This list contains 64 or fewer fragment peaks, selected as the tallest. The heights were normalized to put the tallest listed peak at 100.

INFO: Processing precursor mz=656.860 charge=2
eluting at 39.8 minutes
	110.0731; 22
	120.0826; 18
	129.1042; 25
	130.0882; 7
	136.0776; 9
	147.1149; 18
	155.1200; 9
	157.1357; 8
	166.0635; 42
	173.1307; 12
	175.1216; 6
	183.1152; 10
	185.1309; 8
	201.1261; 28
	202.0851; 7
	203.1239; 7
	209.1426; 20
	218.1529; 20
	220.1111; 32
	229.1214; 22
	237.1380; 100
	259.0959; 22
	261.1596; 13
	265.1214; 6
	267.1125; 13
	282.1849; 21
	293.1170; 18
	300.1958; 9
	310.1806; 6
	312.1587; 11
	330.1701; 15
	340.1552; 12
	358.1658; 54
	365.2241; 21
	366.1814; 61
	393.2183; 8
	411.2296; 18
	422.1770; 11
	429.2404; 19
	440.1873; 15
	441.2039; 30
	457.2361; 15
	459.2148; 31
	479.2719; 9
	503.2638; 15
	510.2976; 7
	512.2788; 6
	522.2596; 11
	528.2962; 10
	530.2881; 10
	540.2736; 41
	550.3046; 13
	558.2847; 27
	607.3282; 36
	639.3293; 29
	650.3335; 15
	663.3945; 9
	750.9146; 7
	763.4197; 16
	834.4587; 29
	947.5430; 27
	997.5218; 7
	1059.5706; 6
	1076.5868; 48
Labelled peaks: 147.1149 [y1 +K]; 261.1596 [y2 +N]; 503.2638 [y4 +NQ]; 650.3335 [y5 +F]; 763.4197 [y6 +L]; 834.4587 [y7 +A]; 947.5430 [y8 +I]; 1076.5868 [y9 +E]; 607.3282 [y10^2 +H]; 237.1380 [b2 +VH]; 366.1814 [b3 +E]; 479.2719 [b4 +I]; 550.3046 [b5 +A]; 663.3945 [b6 +L]; 129.1042 [y1-H2O]; 130.0882 [y1-NH3]; 1059.5706 [y9-NH3]; 530.2881 [y9-NH3^2]; 209.1426 [a2]; 110.0731 [imm. H]; 120.0826 [imm. F]
Best hit: VHEIALFNQNK
How sure: 90%
Mods: none
Formula: C59H93N17O17
Explained intensity: 42%
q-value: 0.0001
Order not shown by the fragments: N8-Q9

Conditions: Conditions of this sample: material: bacterial cells; medium: meat simulation medium; time: exponential growth phase. The proteins were cleaved with trypsin. Acquisition details: instrument Q Exactive HF-X, fragmentation HCD.